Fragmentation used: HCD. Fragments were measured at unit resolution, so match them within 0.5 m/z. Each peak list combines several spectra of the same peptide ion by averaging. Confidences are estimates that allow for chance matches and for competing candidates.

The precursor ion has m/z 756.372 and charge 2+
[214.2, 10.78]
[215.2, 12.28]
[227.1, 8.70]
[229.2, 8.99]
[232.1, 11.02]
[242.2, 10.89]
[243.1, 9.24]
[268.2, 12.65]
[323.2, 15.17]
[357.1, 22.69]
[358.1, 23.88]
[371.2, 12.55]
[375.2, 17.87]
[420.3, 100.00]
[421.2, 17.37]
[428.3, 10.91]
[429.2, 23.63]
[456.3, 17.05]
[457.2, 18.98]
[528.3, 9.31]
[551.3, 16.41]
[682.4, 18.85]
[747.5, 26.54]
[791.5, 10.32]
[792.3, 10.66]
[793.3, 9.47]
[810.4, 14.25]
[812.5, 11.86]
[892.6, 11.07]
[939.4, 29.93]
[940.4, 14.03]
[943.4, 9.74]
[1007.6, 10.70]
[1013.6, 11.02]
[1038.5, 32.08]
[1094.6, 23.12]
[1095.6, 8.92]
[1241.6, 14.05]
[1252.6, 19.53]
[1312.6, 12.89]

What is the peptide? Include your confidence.
QMDVVEQMMPGL(+6)K
Estimated confidence: 0.99

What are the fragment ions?
y4 420.3 | y9 1038.5 | y8 939.4 | prec-H2O 2+ 747.5 | b3-NH3 358.1 | b3-H2O 357.1 | y11 1252.6 | b4-NH3 457.2 | y6 682.4 | b3 375.2 | y4 isotope 421.2 | b4-H2O 456.3 | y5 551.3 | y3 323.2 | y7 810.4 | y8 isotope 940.4 | a2 232.1 | b2-H2O 242.2 | b8-H2O 943.4

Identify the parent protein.
Soluble lytic murein transglycosylase (slt, P0AGC3), residues 48 to 60.

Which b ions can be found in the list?
b3.

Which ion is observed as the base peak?
Ion y4 is the peak at m/z 420.3: the last 4 residues (PGLK), charge 1+.

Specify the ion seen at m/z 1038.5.
The peak at m/z 1038.5 is y9: the last 9 residues (VEQMMPGLK), charge 1+.